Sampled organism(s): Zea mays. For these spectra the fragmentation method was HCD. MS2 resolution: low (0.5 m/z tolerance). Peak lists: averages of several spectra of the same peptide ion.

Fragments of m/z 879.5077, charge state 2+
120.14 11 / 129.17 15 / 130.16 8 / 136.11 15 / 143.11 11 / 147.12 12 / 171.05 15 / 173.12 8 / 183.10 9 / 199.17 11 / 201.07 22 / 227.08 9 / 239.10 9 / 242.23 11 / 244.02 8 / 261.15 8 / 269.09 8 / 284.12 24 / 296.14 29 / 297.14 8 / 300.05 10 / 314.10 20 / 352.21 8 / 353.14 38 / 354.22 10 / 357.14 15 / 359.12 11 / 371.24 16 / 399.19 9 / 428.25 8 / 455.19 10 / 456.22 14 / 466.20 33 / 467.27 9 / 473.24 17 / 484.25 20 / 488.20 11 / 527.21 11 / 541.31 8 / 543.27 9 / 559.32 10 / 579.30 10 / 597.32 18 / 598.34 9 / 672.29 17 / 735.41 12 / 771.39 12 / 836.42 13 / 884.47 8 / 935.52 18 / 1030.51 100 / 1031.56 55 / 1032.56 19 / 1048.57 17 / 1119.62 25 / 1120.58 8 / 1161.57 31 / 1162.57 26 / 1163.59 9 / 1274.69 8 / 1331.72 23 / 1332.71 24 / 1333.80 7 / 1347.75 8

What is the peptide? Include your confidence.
{"LSILGLMPSSSLAEVLK": "99%"}

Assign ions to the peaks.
{"147.12": "y1", "173.12": "a2", "183.10": "b2-H2O", "201.07": "b2", "296.14": "b3-H2O", "314.10": "b3", "359.12": "y3", "399.19": "a4", "456.22": "a5", "466.20": "b5-H2O", "467.27": "b5-H2O iso1", "484.25": "b5", "488.20": "y4", "541.31": "y5-H2O", "559.32": "y5", "579.30": "b6-H2O", "597.32": "b6", "598.34": "b6 iso1", "672.29": "y6", "884.47": "a9", "1030.51": "y10", "1031.56": "y10 iso1", "1161.57": "y11", "1162.57": "y11 iso1", "1274.69": "y12", "1331.72": "y13", "1332.71": "y13 iso1"}